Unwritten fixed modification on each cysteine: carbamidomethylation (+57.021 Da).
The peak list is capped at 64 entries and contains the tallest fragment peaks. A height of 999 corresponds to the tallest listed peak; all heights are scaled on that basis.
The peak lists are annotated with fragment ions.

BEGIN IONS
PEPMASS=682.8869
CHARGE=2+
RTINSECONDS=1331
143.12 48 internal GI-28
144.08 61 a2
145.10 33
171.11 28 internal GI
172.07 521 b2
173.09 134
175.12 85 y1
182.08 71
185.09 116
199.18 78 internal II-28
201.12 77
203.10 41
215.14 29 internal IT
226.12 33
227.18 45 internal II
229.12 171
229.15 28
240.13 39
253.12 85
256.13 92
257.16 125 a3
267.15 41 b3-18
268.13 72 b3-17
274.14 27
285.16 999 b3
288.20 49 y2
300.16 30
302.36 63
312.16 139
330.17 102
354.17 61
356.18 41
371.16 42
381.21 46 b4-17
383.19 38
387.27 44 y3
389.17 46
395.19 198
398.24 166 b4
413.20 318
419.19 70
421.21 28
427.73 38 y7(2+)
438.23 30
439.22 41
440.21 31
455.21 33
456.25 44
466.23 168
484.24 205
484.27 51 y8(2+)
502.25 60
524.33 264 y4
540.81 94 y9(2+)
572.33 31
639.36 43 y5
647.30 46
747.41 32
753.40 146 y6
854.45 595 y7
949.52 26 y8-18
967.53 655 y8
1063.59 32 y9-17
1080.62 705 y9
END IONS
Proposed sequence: NGIIITNDHVIR [confident, 99%]
Chemical formula: C59H101N19O18; Monoisotopic mass: 1363.7572 Da; Intensity explained: 64%; Bonds covered: 10 of 11

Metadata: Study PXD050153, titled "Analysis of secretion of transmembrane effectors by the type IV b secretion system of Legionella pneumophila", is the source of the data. The sample was sourced from Legionella pneumophila. Protein digestion was performed with trypsin. The mass spectrometer used was Q Exactive, with HCD as the fragmentation method.